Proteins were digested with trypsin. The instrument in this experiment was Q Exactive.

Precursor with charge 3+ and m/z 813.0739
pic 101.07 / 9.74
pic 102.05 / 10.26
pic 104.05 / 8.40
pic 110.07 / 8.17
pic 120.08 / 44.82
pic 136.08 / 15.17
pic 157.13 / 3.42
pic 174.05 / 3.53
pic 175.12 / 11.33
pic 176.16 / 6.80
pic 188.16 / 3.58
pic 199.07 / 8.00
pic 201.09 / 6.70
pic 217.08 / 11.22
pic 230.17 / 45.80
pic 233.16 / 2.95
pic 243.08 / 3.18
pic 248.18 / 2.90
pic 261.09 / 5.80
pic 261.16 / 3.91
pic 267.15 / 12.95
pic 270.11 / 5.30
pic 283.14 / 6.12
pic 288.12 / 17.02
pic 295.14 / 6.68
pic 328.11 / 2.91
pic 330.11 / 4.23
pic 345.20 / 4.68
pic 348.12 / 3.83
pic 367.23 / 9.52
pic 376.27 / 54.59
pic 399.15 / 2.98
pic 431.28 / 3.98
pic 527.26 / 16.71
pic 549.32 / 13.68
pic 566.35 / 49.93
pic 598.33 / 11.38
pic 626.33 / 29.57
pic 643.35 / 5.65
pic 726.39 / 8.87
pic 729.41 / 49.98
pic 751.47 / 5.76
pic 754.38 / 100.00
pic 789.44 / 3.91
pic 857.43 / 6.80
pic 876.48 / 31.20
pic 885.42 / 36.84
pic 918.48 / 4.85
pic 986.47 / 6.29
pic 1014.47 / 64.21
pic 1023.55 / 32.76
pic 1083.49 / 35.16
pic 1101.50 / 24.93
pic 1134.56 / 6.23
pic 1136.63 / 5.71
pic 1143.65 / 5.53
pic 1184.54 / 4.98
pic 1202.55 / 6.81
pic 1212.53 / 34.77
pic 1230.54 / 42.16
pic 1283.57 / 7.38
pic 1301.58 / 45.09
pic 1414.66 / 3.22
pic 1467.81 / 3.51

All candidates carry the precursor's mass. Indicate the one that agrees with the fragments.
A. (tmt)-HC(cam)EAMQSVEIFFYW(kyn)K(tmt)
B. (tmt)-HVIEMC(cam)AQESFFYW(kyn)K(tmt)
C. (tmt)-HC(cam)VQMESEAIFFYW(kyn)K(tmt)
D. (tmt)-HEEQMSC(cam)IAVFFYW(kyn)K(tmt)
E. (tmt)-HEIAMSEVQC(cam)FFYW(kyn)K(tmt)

The answer is (tmt)-HC(cam)VQMESEAIFFYW(kyn)K(tmt), option C. Match counts for b and y ions: 11 for A, 8 for B, 16 for C, 7 for D and 7 for E.

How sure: 90%
Fragment assignments:
| m/z | ion |
|---|---|
| 101.07 | Q immonium |
| 102.05 | E immonium |
| 104.05 | M immonium |
| 110.07 | H immonium |
| 120.08 | F immonium |
| 136.08 | Y immonium |
| 199.07 | int ES-18 |
| 201.09 | int EA |
| 217.08 | int ES |
| 230.17 | tag ion |
| 233.16 | int IF-28 |
| 243.08 | int ME-18 |
| 261.09 | int ME |
| 261.16 | int IF |
| 267.15 | int FF-28 |
| 270.11 | int SEA-18 |
| 288.12 | int SEA |
| 295.14 | int FF |
| 330.11 | int MES-18 |
| 348.12 | int MES |
| 367.23 | b1 |
| 376.27 | y1 |
| 527.26 | b2 |
| 549.32 | y2-17 |
| 566.35 | y2 |
| 598.33 | a3 |
| 626.33 | b3 |
| 726.39 | a4 |
| 729.41 | y3 |
| 754.38 | b4 |
| 857.43 | a5 |
| 876.48 | y4 |
| 885.42 | b5 |
| 986.47 | a6 |
| 1014.47 | b6 |
| 1023.55 | y5 |
| 1083.49 | b7-18 |
| 1101.50 | b7 |
| 1136.63 | y6 |
| 1202.55 | a8 |
| 1212.53 | b8-18 |
| 1230.54 | b8 |
| 1283.57 | b9-18 |
| 1301.58 | b9 |
| 1414.66 | b10 |